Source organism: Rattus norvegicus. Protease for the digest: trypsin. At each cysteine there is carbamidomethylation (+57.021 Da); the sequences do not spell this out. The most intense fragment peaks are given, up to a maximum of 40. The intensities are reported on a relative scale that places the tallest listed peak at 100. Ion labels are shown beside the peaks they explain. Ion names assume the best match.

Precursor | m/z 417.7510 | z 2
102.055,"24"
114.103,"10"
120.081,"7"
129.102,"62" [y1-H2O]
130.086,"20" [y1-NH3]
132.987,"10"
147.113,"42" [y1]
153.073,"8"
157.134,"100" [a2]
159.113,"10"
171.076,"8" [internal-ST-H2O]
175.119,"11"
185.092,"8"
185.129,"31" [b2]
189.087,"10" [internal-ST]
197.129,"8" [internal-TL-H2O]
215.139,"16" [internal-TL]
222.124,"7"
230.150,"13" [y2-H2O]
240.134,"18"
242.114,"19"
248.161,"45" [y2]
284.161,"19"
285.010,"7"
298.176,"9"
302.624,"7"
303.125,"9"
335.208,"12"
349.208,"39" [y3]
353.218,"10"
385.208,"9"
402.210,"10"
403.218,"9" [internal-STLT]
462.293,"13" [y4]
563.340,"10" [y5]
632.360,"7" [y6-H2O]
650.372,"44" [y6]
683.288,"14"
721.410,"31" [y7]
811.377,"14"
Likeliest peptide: LASTLTTK, 0.99
Elemental formula: C36H67N9O13 | Monoisotopic mass: 833.4858 Da | Mass error: +1.9 ppm | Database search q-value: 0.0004 | Protein: Cytochrome b-c1 complex subunit 2, mitochondrial (Uqcrc2, P32551) | Residues: 84-91 | Taxon: Rattus norvegicus